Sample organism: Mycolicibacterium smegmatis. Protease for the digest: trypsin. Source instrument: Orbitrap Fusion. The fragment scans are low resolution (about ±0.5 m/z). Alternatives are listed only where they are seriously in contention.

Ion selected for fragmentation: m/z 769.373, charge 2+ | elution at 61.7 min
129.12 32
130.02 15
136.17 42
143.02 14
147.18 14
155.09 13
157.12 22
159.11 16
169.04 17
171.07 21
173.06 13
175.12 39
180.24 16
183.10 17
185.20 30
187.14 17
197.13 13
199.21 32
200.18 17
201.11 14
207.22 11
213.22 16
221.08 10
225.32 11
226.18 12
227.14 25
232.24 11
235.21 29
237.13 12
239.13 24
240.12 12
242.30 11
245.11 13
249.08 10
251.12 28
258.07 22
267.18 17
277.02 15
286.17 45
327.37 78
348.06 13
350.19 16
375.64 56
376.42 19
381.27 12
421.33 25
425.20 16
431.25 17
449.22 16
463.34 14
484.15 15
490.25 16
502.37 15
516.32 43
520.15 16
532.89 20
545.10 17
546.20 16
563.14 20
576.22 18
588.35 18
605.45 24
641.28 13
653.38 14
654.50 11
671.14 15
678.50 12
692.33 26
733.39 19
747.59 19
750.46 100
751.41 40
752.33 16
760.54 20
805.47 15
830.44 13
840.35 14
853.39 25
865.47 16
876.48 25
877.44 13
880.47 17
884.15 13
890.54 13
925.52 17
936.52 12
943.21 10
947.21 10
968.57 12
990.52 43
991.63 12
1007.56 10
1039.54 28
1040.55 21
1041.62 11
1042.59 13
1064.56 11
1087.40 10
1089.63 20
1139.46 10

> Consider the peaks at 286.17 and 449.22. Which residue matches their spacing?
The gap equals 163.05 and corresponds to tyrosine (Y), which has a residue mass of 163.06.

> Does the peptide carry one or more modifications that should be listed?
No modification to report.

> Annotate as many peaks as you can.
y1-H2O (129.12) | imm Y (136.17) | y1 (147.18) | b2 (171.07) | b3 (286.17) | b4-H2O (431.25) | b4 (449.22) | y4 (490.25) | y5 (605.45) | y6 (692.33) | b7 (733.39) | precursor-H2O(2+) (760.54) | y7 (805.47) | y8 (876.48) | y8 M+1 (877.44) | y9 (990.52) | y9 M+1 (991.63) | y10 (1089.63)

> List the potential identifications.
1. VADYVNALSDDVEK, high

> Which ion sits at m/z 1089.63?
The identity of the m/z 1089.63 peak is y10: the last 10 residues (VNALSDDVEK), charge 1+.

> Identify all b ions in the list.
b2, b3, b4 and b7.